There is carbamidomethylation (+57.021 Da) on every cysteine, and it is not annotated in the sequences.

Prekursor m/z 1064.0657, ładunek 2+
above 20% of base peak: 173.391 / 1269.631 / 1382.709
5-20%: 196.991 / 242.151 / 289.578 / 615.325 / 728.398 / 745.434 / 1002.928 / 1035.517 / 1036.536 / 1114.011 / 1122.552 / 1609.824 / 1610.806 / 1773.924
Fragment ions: 1035.52 y10; 1122.55 y11 +S; 1269.63 y12 +F; 1382.71 y13 +I; 1609.82 y15 +NI; 242.15 b3 +IGA; 745.43 b7; 615.33 b6-NH3; 728.40 b7-NH3
Peptide candidates:
#1 IGAIYNIIFSGFSANALAER (probable)
Modified residues: none
Chemical formula: C98H151N25O28
Calculated mass: 2126.1160 Da
Mass error: +0.4 ppm
Backbone bonds with an ion: 6 of 19
Protein: acetate--CoA ligase (acsA1, A0A0D8FU52)
Location: 168-187
Protein's organism: Ferrimicrobium acidiphilum

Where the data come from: The sample originates from Ferrimicrobium acidiphilum DSM 19497. Sample conditions: run type: fraction series; strain: DSM 19497; material: cells; fraction: basic reverse phase fraction 11. The proteins underwent trypsin digestion. The measurements used Orbitrap Fusion as the mass spectrometer and HCD for fragmentation.